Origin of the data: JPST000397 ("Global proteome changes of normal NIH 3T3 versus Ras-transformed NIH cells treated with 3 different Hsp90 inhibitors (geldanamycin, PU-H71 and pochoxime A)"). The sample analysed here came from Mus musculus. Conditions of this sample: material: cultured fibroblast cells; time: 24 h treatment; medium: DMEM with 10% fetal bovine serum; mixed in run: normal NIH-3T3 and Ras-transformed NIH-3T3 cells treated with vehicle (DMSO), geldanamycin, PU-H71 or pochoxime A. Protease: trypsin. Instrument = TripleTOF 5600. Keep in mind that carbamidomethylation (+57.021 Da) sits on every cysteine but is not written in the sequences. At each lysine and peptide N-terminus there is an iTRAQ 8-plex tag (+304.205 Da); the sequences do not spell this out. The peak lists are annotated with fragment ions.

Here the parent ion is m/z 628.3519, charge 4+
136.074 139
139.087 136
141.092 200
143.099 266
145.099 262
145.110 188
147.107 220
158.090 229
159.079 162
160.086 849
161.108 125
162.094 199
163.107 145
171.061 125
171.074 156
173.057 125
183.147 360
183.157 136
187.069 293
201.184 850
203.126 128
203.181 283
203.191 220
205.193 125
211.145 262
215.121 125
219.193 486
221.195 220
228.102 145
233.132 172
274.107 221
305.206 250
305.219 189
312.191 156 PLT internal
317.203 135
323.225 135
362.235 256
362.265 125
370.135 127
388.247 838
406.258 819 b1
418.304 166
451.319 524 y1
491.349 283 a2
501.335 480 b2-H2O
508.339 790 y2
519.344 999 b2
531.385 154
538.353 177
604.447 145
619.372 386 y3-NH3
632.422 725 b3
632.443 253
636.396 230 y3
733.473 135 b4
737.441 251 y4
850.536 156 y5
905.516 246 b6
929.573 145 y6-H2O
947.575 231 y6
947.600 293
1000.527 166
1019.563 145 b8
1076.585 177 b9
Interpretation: TLLTGDGGGESTGLPLTQGK
How sure: 0.99
Also possible: none in contention
Calculated mass: 2509.3849 Da; Backbone bonds with an ion: 13 of 19; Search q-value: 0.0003; From protein: Myosin phosphatase Rho-interacting protein (Mprip, P97434); Location: 877-896; Protein's organism: Mus musculus; Observed mass: 2509.378 Da